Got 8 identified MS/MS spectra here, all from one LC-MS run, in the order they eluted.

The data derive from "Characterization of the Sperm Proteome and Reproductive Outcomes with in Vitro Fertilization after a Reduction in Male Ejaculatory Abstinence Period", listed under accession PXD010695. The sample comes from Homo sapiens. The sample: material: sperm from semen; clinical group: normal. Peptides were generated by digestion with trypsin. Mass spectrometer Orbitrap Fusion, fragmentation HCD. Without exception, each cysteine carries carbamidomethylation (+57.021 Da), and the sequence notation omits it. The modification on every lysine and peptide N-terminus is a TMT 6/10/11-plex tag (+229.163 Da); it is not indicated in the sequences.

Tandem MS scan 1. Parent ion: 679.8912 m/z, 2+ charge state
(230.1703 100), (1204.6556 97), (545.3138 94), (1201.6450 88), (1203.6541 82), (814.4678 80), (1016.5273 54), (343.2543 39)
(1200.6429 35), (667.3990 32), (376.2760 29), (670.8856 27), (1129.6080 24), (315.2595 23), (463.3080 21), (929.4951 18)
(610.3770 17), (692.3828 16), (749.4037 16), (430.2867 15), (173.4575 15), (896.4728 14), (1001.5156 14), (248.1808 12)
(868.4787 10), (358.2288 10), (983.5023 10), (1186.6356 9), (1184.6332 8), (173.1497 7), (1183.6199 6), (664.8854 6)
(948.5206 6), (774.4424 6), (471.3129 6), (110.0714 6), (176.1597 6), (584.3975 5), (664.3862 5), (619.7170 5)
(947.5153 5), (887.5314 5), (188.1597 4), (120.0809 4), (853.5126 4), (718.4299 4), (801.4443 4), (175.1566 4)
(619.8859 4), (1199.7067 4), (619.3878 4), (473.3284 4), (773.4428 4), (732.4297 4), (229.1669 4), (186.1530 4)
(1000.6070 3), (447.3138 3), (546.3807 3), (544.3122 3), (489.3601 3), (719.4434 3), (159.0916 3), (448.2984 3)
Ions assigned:
- y1 +K, 376.2760
- y2 +S, 463.3080
- y3 +F, 610.3770
- y4 +G, 667.3990
- y5 +F, 814.4678
- y6 +D, 929.4951
- y7 +S, 1016.5273
- b1 +L, 343.2543
- b2 +S, 430.2867
- b3 +D, 545.3138
- b4 +F, 692.3828
- b5 +G, 749.4037
- b6 +F, 896.4728
- b7 +S, 983.5023
- a1, 315.2595
- a4, 664.3862
- a6, 868.4787
- prec-18^2, 670.8856
- Imm-F, 120.0809
- tag ion, 230.1703
Proposed sequence: LSDFGFSK
Match probability: 99%
Lower-ranked matches: none in contention
Matched intensity: 54% | Protein's organism: Homo sapiens | Observed mass: 1357.768 Da

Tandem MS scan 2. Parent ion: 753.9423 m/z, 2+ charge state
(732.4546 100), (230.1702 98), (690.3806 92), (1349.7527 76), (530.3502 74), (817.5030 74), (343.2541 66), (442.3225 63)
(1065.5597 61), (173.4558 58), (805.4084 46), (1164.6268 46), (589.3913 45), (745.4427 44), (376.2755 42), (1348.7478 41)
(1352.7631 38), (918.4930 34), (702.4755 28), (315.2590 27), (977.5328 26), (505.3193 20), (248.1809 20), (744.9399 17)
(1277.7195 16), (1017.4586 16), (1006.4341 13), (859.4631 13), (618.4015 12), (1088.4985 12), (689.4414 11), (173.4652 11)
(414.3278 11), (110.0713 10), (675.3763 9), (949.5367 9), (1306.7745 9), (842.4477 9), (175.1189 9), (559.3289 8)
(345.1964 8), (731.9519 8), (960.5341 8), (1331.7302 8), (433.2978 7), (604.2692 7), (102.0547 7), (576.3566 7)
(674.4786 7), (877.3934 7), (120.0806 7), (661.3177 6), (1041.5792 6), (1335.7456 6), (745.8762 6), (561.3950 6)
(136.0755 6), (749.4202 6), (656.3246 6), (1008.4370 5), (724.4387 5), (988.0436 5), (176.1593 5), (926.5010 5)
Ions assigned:
- y1 +K, 376.2755
- y2 +G, 433.2978
- y3 +P, 530.3502
- y4 +C, 690.3806
- y5 +D, 805.4084
- y6 +I, 918.4930
- y7 +F, 1065.5597
- y8 +V, 1164.6268
- b1 +L, 343.2541
- b2 +V, 442.3225
- b3 +F, 589.3913
- b4 +I, 702.4755
- b5 +D, 817.5030
- b6 +C, 977.5328
- a1, 315.2590
- a2, 414.3278
- a3, 561.3950
- a4, 674.4786
- a6, 949.5367
- prec-18^2, 744.9399
- Imm-F, 120.0806
- tag ion, 230.1702
Proposed sequence: LVFIDCPGK
Match probability: 99%
Lower-ranked matches: none in contention
Matched intensity: 56% | Protein's organism: Homo sapiens | Observed mass: 1505.870 Da

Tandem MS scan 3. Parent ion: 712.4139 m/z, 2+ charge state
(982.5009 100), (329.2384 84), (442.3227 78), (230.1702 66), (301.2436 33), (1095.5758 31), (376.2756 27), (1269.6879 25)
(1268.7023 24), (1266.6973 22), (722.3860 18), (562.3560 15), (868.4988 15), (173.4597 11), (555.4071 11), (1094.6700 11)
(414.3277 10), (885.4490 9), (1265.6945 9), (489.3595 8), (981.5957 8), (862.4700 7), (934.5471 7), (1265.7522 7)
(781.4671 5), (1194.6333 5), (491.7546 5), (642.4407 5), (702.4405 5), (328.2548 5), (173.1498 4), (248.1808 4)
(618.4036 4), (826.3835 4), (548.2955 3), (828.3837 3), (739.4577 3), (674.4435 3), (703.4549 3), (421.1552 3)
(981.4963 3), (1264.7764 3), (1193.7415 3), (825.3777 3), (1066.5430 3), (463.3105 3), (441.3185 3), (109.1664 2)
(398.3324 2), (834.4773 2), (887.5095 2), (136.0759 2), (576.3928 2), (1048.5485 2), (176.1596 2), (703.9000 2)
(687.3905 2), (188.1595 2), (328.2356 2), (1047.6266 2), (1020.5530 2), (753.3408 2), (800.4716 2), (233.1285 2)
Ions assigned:
- y1 +K, 376.2756
- y2 +W, 562.3560
- y3 +C, 722.3860
- y4 +Y, 885.4490
- y5 +P, 982.5009
- y5^2, 491.7546
- y6 +L, 1095.5758
- y6^2, 548.2955
- b1 +V, 329.2384
- b2 +L, 442.3227
- b4 +PY, 702.4405
- b5 +C, 862.4700
- b6 +W, 1048.5485
- a1, 301.2436
- a2, 414.3277
- a4, 674.4435
- a5, 834.4773
- a6, 1020.5530
- prec-17^2, 703.9000
- int. PYC, 421.1552
- Imm-Y, 136.0759
- tag ion, 230.1702
Proposed sequence: VLPYCWK
Match probability: 99%
Lower-ranked matches: none in contention
Matched intensity: 67% | Protein's organism: Homo sapiens | Observed mass: 1422.813 Da
Another precursor seems to contribute: VLISYELK (2+), giving y2 489.3595, b3 555.4071, y3 618.4036, b4 642.4407, y4 781.4671, y5 868.4988, b6 934.5471, b7 1047.6266, y7 1094.6700

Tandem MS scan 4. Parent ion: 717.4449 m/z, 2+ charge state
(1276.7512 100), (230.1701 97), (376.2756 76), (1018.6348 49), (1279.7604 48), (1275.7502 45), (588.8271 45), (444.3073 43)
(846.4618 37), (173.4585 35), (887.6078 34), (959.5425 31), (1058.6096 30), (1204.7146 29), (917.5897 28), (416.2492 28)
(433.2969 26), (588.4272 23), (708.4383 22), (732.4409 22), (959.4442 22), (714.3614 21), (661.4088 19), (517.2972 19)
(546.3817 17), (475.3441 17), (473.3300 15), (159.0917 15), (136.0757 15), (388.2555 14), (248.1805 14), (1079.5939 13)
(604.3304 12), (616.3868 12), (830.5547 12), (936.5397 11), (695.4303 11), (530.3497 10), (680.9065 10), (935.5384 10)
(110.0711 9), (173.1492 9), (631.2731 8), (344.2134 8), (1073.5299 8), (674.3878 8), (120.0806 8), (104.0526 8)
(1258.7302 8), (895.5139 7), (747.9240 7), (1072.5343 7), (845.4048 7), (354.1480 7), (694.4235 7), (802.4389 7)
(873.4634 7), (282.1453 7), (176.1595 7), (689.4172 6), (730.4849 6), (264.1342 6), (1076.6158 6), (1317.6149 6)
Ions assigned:
- y1 +K, 376.2756
- y2 +V, 475.3441
- y3 +L, 588.4272
- y5 +LE, 830.5547
- y6 +S, 917.5897
- y7 +T, 1018.6348
- b1 +W, 416.2492
- b2 +T, 517.2972
- b3 +S, 604.3304
- b5 +LE, 846.4618
- b6 +L, 959.5425
- b7 +V, 1058.6096
- a1, 388.2555
- prec-18^2, 708.4383
- Imm-W, 159.0917
- tag ion, 230.1701
Proposed sequence: WTSLELVK
Match probability: 99%
Lower-ranked matches: none in contention
Matched intensity: 39% | Protein's organism: Homo sapiens | Observed mass: 1432.875 Da

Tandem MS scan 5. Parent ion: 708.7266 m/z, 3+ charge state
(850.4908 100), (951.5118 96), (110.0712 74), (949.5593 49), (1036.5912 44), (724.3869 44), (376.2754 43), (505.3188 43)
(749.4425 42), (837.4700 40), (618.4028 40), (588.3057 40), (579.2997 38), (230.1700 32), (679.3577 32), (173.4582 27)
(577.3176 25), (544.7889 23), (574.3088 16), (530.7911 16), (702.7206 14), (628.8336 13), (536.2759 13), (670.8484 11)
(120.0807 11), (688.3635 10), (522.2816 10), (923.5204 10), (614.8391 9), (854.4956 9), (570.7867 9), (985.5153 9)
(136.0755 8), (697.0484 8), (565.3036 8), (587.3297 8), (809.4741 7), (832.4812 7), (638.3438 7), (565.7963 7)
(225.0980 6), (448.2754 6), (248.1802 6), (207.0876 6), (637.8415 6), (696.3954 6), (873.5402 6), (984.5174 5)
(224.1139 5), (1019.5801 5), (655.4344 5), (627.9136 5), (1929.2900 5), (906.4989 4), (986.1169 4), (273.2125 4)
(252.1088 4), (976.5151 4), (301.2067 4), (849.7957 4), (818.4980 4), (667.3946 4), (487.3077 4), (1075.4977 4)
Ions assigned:
- y1 +K, 376.2754
- y2 +E, 505.3188
- y3 +L, 618.4028
- y4 +M, 749.4425
- y5 +T, 850.4908
- y6 +V, 949.5593
- y7 +S, 1036.5912
- y8^2 +H, 587.3297
- b1 +A, 301.2067
- b2 +F, 448.2754
- b3 +E, 577.3176
- b4 +F, 724.3869
- b5 +L, 837.4700
- b6 +N, 951.5118
- b7^2 +H, 544.7889
- b8^2 +S, 588.3057
- b9^2 +V, 637.8415
- b10^2 +T, 688.3635
- y2-18, 487.3077
- y5-18, 832.4812
- b7-17^2, 536.2759
- b8-18^2, 579.2997
- b9-18^2, 628.8336
- b10-18^2, 679.3577
- a1, 273.2125
- a4, 696.3954
- a5, 809.4741
- a6, 923.5204
- prec-18^3, 702.7206
- int. HS-18, 207.0876
- int. NH-28, 224.1139
- int. HS, 225.0980
- int. NH, 252.1088
- Imm-H, 110.0712
- Imm-F, 120.0807
- tag ion, 230.1700
- b9^2 iso1, 638.3438
Proposed sequence: AFEFLNHSVTMLEK
Match probability: 99%
Lower-ranked matches: none in contention
Matched intensity: 82% | Protein's organism: Homo sapiens | Observed mass: 2123.158 Da

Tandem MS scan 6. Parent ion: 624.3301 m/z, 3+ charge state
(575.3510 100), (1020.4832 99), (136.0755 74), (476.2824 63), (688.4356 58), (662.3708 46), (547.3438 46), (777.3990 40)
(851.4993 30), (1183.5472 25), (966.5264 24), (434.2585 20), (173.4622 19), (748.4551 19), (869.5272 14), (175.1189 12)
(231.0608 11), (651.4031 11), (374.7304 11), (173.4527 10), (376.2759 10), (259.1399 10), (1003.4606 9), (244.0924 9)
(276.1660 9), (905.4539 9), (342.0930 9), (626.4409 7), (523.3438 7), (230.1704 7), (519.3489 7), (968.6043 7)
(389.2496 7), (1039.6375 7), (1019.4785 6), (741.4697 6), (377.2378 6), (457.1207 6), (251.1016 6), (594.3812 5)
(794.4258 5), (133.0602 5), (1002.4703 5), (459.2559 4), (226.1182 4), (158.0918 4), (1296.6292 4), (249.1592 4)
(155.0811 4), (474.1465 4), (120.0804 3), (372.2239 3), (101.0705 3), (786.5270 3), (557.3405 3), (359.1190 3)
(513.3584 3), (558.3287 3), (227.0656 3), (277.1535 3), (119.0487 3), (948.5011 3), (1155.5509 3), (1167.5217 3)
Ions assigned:
- y1 +R, 175.1189
- y2 +T, 276.1660
- y3 +L, 389.2496
- y4 +S, 476.2824
- y5 +V, 575.3510
- y6 +L, 688.4356
- y7 +Y, 851.4993
- y8 +D, 966.5264
- b1 +F, 377.2378
- b2 +G, 434.2585
- b3 +I, 547.3438
- b4 +D, 662.3708
- b5 +D, 777.3990
- b6 +Q, 905.4539
- b7 +D, 1020.4832
- b8 +Y, 1183.5472
- b9 +L, 1296.6292
- y1-17, 158.0918
- y2-17, 259.1399
- y3-17, 372.2239
- y4-17, 459.2559
- y5-18, 557.3405
- y5-17, 558.3287
- b7-18, 1002.4703
- b7-17, 1003.4606
- a3, 519.3489
- a8, 1155.5509
- int. DD, 231.0608
- int. DQ, 244.0924
- int. YL-28, 249.1592
- int. YL, 277.1535
- int. DDQ, 359.1190
- int. DDQD, 474.1465
- Imm-Q, 101.0705
- Imm-F, 120.0804
- Imm-Y, 136.0755
- tag ion, 230.1704
Proposed sequence: FGIDDQDYLVSLTR
Match probability: 99%
Lower-ranked matches: none in contention
Matched intensity: 80% | Protein's organism: Homo sapiens | Observed mass: 1869.968 Da
Another precursor seems to contribute: IIGLDQVAGM(+15.99)SETALPGAFK (4+), giving y1 376.2759, b3 513.3584, y2 523.3438, y3 594.3812, b4 626.4409, y4 651.4031, b5 741.4697, y5 748.4551, b6 869.5272, b8 1039.6375

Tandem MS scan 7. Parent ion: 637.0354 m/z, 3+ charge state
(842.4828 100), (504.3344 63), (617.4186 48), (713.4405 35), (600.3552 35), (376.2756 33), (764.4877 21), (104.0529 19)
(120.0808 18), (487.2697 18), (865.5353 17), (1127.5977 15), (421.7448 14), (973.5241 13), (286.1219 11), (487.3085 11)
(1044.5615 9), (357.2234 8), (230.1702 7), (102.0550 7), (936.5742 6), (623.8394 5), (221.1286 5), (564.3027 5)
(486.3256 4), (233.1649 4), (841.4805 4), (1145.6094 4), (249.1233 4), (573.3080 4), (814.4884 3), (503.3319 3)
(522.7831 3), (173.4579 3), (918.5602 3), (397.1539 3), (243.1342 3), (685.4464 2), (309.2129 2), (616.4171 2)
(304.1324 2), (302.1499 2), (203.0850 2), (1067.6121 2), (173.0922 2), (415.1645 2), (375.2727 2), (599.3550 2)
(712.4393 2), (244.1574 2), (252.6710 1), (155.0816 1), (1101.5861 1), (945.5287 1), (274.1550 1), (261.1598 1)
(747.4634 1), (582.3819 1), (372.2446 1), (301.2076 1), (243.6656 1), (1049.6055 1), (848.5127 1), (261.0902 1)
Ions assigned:
- y1 +K, 376.2756
- y2 +Q, 504.3344
- y2^2, 252.6710
- y3 +L, 617.4186
- y3^2, 309.2129
- y4 +F, 764.4877
- y5 +T, 865.5353
- y6 +A, 936.5742
- y7 +M, 1067.6121
- b1 +A, 301.2076
- b2 +A, 372.2446
- b3 +D, 487.2697
- b4 +L, 600.3552
- b5 +L, 713.4405
- b6 +E, 842.4828
- b7 +M, 973.5241
- b8 +A, 1044.5615
- b9 +T, 1145.6094
- y2-18, 486.3256
- y2-17, 487.3085
- y2-17^2, 244.1574
- y4-17, 747.4634
- y5-17, 848.5127
- y6-18, 918.5602
- y7-18, 1049.6055
- b9-18, 1127.5977
- a5, 685.4464
- a6, 814.4884
- a7, 945.5287
- int. AT-18, 155.0816
- int. AT, 173.0922
- int. MA, 203.0850
- int. TF-28, 221.1286
- int. FL-28, 233.1649
- int. LE, 243.1342
- int. TF, 249.1233
- int. EM, 261.0902
- int. FL, 261.1598
- int. MAT-18, 286.1219
- int. MAT, 304.1324
- Imm-E, 102.0550
- Imm-M, 104.0529
- Imm-F, 120.0808
- tag ion, 230.1702
Proposed sequence: AADLLEMATFLQK
Match probability: 99%
Lower-ranked matches: none in contention
Matched intensity: 89% | Protein's organism: Homo sapiens | Observed mass: 1908.084 Da

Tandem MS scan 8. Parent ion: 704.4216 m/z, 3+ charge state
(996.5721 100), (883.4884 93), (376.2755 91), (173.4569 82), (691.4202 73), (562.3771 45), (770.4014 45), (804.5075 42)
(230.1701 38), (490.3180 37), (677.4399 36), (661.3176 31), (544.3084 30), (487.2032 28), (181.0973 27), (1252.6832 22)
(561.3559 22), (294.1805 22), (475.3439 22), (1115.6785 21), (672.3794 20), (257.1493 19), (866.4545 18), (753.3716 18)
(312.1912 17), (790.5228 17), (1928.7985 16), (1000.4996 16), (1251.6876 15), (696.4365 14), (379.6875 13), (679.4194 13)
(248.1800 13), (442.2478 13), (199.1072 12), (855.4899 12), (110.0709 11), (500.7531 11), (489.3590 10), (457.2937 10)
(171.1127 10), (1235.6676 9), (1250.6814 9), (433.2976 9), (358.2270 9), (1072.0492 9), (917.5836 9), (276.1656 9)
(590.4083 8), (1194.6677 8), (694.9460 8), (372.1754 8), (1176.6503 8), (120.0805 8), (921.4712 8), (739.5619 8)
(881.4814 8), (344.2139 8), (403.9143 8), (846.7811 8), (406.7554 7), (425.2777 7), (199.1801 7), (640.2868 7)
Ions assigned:
- y1 +K, 376.2755
- y2 +V, 475.3439
- y3 +S, 562.3771
- y4 +E, 691.4202
- y5 +I, 804.5075
- y6 +L, 917.5836
- y8 +PT, 1115.6785
- b1 +Q, 358.2270
- b2 +W, 544.3084
- b4 +PE, 770.4014
- b5 +L, 883.4884
- b6 +I, 996.5721
- b8 +PT, 1194.6677
- b4-17, 753.3716
- b5-17, 866.4545
- b8-18, 1176.6503
- a5, 855.4899
- int. PT-28, 171.1127
- int. PT-18, 181.0973
- int. PT, 199.1072
- int. IPT-18, 294.1805
- int. IPT, 312.1912
- int. LIPT, 425.2777
- tag ion, 230.1701
Proposed sequence: QWPELIPTLIESVK
Match probability: 99%
Lower-ranked matches: none in contention
Matched intensity: 56% | Protein's organism: Homo sapiens | Observed mass: 2110.243 Da